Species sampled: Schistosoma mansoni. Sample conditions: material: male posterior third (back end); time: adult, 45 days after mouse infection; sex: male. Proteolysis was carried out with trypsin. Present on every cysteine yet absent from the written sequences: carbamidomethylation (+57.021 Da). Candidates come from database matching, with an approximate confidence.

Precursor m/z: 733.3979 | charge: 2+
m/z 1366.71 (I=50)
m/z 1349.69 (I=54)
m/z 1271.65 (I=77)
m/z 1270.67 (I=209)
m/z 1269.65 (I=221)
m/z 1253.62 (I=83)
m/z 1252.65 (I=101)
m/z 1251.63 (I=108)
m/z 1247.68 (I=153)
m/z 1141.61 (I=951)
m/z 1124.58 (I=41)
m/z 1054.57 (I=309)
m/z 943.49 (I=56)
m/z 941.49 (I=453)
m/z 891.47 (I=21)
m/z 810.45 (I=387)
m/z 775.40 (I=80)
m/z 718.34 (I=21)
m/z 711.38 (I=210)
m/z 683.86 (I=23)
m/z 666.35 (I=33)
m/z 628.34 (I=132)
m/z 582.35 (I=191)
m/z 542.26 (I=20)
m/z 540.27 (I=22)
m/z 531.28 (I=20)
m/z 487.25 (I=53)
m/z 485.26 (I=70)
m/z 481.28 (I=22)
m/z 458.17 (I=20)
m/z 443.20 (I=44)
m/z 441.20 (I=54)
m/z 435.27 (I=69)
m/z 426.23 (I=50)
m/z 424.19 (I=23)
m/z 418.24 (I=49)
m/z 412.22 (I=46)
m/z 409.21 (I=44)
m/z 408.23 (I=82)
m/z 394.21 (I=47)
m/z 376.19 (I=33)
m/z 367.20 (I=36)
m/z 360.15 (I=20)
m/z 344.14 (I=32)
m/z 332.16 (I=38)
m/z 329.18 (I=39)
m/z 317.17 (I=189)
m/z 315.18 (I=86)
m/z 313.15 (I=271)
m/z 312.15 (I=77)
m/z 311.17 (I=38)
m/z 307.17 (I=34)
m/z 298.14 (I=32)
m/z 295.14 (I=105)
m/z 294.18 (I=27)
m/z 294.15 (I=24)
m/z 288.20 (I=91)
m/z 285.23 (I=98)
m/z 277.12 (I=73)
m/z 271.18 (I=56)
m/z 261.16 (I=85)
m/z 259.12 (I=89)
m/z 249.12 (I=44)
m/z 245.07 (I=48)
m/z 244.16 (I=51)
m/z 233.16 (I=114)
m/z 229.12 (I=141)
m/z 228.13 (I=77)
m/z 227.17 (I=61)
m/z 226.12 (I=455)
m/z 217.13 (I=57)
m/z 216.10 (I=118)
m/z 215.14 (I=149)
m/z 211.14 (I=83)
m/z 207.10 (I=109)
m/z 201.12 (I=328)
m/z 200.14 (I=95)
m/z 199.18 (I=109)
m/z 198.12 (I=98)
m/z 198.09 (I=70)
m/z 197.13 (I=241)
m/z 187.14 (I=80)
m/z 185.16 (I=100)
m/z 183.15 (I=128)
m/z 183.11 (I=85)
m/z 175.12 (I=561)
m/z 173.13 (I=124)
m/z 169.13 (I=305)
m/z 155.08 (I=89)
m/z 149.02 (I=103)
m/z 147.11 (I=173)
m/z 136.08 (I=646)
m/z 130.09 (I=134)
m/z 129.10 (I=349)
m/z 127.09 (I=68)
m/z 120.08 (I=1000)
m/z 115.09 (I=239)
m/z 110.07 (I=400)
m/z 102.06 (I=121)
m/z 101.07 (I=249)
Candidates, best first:
#1 VPQSLMVEFFIR [99%]
PTMs: none
Theoretical neutral mass: 1464.7799 Da
Matched intensity: 59%
Backbone bonds with an ion: 11 of 11
Protein: Erythrocyte membrane protein, putative (A0A5K4F7L8)
Taxon: Schistosoma mansoni
Stretches of unproven order: none
Fragment matches: 120.08 [immonium F]; 1141.61 [y9]; 175.12 [y1]; 226.12 [int. PQ]; 941.49 [y7]; 810.45 [y6]; 201.12 [int. SL]; 1054.57 [y8]; 169.13 [a2]; 313.15 [int. PQS]; 197.13 [b2]; 1269.65 [y10]; 711.38 [y5]; 582.35 [y4]; 229.12 [int. VE]; 173.13 [int. SL-CO]; 102.06 [immonium E]; 216.10 [int. QS]; 233.16 [int. FI-CO]; 1251.63 [y10-H2O]; 295.14 [int. PQS-H2O]; 1252.65 [y10-NH3]; 198.12 [int. PQ-CO]; 288.20 [y2]; 261.16 [int. FI]; 183.11 [int. SL-H2O]; 408.23 [int. FFI]; 277.12 [int. EF]; 198.09 [int. QS-H2O]; 435.27 [y3]; 271.18 [y2-NH3]; 1349.69 [y11-NH3]; 1366.71 [y11]; 426.23 [int. PQSL]; 418.24 [y3-NH3]; 394.21 [b4-H2O]; 412.22 [b4]; 249.12 [int. EF-CO]; 1124.58 [y9-NH3]; 329.18 [int. QSL]; 332.16 [int. SLM]; 311.17 [int. QSL-H2O]; 307.17 [b3-H2O]; 376.19 [int. VEF]; 424.19 [int. EFF]; 683.86 [y11(2+)]